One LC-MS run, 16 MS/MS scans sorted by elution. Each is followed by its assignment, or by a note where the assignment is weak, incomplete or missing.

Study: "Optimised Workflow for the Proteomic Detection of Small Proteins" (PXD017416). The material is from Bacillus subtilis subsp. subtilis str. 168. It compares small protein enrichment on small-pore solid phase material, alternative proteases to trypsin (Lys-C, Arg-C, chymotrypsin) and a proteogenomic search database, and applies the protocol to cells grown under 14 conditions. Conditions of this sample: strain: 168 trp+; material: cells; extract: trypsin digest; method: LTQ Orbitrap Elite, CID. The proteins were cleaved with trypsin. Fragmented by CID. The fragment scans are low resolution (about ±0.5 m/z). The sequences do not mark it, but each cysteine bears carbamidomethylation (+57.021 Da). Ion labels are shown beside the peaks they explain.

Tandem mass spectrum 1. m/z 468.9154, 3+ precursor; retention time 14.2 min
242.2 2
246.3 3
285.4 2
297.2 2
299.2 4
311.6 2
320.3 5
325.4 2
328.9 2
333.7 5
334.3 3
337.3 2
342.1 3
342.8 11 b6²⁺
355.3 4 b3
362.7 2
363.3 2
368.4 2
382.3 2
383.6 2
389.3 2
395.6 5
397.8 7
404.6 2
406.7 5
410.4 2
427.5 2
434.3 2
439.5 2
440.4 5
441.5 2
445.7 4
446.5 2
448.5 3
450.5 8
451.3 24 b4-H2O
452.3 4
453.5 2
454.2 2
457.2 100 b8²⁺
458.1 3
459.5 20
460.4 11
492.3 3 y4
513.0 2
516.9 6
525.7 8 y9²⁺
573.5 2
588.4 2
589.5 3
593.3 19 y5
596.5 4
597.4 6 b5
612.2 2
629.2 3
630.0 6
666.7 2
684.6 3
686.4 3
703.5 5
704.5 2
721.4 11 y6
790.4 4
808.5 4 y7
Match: KLLNQSQTETDK
ID confidence: 0.99

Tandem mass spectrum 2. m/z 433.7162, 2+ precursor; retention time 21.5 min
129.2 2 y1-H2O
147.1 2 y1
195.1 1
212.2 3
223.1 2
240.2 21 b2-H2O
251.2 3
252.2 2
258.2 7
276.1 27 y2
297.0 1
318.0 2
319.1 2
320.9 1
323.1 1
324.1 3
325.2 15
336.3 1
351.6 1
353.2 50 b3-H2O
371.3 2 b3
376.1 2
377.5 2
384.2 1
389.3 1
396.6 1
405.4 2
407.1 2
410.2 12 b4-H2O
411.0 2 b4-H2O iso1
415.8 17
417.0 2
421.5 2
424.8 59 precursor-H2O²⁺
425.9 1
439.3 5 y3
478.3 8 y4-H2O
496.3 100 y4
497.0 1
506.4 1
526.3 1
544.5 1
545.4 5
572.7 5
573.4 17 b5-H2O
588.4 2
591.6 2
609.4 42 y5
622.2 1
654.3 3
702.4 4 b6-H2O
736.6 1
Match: EQLGYEK
ID confidence: 0.99

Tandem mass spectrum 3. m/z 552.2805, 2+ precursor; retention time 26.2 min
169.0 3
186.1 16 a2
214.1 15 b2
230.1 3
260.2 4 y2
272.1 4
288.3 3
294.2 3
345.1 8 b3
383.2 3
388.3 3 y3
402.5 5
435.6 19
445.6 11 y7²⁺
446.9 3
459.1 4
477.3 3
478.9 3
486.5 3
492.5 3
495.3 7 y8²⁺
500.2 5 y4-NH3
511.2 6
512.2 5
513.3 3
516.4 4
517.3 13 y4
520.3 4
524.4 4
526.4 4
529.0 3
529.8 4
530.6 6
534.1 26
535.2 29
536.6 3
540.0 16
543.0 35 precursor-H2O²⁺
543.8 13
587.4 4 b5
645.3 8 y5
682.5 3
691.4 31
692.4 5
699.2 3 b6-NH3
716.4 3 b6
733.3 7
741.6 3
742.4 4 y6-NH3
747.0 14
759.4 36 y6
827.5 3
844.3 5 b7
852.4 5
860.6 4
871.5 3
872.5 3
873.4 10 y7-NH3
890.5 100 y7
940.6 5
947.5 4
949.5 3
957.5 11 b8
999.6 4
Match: NVMNQEQIK
ID confidence: 0.99

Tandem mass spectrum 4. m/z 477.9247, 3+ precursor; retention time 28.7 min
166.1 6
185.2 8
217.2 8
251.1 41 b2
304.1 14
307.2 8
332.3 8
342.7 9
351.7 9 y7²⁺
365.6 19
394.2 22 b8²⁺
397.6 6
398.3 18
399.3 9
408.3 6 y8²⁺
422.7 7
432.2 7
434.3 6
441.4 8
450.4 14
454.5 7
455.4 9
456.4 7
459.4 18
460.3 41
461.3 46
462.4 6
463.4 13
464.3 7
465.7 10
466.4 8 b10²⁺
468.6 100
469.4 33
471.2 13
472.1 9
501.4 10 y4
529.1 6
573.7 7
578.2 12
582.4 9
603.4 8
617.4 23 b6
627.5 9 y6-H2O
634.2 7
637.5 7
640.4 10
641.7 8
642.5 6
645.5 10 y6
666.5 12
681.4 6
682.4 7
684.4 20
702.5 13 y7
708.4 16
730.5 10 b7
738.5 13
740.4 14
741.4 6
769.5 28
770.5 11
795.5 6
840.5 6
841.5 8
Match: LHPTPALGGSPQEK
ID confidence: 0.90

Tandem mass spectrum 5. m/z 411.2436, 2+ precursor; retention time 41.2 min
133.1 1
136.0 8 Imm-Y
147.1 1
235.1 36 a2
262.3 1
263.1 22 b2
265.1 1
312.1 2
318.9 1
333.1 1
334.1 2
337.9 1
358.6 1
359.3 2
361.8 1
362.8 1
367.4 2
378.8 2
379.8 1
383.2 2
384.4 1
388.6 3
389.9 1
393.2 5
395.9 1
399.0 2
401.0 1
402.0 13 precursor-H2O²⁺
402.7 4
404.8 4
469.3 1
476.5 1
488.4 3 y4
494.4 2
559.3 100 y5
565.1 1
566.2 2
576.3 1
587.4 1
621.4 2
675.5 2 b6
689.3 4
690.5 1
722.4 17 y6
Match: VYAELVK
ID confidence: 0.99

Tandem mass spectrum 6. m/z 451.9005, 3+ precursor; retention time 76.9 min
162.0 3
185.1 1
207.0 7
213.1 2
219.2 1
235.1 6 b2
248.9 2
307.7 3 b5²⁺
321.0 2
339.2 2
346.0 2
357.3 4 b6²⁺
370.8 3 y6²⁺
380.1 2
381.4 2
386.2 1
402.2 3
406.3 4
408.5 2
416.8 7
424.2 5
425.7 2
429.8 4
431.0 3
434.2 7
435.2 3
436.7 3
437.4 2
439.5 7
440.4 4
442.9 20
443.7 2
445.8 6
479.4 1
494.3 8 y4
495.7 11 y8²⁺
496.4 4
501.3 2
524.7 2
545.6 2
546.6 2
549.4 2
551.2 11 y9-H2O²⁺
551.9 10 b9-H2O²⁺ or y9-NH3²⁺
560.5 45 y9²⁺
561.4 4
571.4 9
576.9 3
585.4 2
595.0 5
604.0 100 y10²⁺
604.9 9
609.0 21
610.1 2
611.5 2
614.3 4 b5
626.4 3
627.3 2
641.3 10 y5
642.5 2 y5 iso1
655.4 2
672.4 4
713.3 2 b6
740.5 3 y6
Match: FSELHVFPYSK
ID confidence: 0.99

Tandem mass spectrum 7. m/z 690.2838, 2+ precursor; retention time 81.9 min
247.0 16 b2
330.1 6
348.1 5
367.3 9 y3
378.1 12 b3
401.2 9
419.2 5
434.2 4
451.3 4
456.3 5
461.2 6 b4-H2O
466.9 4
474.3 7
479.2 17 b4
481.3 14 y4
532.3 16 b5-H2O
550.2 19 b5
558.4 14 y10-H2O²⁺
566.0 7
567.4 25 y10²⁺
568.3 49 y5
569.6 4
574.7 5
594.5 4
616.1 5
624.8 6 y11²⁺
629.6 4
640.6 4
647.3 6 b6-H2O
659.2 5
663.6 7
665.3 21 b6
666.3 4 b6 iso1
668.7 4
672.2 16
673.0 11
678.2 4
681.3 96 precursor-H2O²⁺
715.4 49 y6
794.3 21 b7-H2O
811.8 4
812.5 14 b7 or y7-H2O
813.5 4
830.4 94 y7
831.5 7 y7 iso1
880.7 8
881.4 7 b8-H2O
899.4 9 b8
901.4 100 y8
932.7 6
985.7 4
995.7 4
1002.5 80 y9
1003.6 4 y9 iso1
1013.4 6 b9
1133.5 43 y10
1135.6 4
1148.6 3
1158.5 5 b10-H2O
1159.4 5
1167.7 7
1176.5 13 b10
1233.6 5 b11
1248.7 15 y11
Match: MDMTADFSNYGK
ID confidence: 0.99

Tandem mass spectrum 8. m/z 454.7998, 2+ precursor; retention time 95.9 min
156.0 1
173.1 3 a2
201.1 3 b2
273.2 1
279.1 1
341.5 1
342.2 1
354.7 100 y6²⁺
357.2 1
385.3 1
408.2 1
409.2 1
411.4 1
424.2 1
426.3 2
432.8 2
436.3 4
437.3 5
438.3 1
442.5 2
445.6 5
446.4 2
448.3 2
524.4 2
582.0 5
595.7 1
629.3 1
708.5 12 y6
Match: SIPLLPLR
ID confidence: 0.80
Also possible: something else (confidence 0.20)

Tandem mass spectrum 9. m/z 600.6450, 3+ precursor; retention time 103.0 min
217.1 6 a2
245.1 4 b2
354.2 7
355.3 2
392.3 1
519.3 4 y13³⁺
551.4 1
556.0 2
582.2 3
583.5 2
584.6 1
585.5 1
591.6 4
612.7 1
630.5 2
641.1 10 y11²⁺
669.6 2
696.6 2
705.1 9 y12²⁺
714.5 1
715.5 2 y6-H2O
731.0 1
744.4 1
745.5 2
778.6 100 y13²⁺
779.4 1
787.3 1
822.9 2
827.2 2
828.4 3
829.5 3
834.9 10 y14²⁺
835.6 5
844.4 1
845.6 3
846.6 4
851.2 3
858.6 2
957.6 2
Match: MIFQGIEFTGERPFK
ID confidence: 0.98

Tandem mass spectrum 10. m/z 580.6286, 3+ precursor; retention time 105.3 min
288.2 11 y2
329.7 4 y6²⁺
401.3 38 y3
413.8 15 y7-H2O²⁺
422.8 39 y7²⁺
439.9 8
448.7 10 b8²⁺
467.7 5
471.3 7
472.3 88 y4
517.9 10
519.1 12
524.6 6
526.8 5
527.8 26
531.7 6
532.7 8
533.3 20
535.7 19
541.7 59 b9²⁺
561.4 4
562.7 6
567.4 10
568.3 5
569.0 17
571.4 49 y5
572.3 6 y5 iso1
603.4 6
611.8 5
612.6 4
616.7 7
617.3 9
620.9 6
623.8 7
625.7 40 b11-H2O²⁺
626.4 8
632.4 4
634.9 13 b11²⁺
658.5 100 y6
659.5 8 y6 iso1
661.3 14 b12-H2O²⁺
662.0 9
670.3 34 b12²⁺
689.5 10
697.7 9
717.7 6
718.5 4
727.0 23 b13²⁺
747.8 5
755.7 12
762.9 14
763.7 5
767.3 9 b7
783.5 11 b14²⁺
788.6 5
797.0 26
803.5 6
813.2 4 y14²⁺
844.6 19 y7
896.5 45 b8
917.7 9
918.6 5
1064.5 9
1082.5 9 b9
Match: DLHTADNEWSVALLR
ID confidence: 0.99

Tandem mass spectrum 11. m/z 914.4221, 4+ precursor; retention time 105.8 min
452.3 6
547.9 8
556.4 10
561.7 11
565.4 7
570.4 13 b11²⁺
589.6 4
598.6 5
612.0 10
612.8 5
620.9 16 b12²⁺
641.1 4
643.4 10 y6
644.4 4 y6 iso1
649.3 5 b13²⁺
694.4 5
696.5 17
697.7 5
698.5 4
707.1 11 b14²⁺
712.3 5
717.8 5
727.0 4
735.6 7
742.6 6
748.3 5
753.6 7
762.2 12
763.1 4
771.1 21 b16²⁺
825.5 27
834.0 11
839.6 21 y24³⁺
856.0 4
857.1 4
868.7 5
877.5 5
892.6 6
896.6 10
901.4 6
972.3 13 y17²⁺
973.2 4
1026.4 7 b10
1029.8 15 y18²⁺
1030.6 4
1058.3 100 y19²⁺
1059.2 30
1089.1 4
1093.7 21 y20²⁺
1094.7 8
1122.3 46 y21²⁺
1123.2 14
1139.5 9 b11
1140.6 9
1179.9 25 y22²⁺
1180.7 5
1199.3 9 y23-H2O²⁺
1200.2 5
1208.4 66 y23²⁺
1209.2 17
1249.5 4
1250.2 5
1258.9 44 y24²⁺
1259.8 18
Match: CGGVQHTGDNLTGDGAGDDEQIMIDLDKVPGNIDK
ID confidence: 0.90

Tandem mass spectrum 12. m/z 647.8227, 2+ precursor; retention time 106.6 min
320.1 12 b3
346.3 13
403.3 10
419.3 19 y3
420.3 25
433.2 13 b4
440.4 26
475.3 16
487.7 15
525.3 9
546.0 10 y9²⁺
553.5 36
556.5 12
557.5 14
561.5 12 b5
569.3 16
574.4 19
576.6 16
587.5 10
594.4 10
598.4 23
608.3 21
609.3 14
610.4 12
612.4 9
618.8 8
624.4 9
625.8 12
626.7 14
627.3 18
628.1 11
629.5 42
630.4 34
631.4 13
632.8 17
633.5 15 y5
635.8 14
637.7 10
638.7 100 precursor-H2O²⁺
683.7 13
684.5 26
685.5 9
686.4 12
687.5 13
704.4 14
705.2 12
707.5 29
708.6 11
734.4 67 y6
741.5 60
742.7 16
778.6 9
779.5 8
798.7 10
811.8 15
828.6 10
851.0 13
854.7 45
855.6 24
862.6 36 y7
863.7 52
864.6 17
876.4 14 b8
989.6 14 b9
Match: GFDLQTDVLMR
ID confidence: 0.90

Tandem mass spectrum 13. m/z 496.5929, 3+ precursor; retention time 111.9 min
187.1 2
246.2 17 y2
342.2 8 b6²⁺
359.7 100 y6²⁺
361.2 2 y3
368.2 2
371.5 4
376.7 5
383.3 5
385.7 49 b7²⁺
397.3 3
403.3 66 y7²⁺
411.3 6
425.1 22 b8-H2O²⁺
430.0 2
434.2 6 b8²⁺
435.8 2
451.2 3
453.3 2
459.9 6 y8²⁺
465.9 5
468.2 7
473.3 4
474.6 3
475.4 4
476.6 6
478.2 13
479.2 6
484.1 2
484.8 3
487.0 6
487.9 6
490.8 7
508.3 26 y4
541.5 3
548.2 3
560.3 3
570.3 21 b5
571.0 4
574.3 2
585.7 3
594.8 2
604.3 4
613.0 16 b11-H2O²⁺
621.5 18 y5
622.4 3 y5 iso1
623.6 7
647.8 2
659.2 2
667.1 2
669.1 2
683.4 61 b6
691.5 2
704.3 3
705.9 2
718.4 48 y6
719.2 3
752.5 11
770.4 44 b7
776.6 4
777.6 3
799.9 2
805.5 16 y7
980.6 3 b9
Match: HFDGLISPIFDAR
ID confidence: 0.99

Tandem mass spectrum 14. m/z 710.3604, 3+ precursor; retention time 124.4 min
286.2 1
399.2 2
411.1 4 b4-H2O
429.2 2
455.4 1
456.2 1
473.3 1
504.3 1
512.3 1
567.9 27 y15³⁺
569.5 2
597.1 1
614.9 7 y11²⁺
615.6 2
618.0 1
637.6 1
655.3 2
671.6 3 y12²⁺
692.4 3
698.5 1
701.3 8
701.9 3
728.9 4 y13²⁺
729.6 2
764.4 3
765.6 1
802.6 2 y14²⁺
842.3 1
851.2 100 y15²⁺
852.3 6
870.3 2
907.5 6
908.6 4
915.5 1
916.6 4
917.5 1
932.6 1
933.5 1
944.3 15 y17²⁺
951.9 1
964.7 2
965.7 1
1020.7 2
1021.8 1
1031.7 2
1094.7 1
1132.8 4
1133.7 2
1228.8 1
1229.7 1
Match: ELGEPFDIPGIGNHIVMYK
ID confidence: 0.90

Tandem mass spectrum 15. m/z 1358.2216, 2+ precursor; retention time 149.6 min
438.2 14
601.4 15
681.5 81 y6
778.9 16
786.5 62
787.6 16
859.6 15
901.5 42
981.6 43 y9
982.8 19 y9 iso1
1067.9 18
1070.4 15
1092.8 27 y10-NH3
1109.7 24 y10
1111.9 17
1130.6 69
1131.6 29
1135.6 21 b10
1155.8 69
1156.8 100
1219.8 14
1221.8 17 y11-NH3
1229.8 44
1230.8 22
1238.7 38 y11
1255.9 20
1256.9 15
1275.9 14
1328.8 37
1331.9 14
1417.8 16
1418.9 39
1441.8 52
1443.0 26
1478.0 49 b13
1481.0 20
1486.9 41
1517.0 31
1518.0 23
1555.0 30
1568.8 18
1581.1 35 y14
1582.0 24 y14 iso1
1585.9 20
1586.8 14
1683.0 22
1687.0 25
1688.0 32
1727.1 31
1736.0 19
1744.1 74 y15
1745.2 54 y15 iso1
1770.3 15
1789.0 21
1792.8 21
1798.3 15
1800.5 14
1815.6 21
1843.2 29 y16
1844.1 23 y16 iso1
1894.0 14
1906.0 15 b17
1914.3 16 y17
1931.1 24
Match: ILLEDFAAVYTQLEQGNEPVLPQK
ID confidence: 0.90

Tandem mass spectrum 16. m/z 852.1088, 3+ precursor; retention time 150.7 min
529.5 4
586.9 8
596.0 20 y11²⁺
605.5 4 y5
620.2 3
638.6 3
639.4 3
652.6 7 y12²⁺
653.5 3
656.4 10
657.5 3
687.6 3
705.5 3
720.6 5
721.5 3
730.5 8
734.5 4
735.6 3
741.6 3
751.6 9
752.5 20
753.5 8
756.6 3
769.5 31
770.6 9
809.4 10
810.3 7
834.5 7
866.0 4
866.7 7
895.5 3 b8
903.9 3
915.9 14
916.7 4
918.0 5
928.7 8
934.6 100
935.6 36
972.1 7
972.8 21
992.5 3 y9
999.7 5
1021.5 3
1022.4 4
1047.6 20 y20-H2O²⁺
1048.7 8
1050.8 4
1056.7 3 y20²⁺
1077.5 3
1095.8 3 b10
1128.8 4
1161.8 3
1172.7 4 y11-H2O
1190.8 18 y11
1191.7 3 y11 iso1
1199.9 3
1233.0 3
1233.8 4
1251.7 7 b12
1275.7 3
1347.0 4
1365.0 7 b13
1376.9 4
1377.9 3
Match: LDTIASFFSIGVIPTGSQDPYGLR
ID confidence: 0.90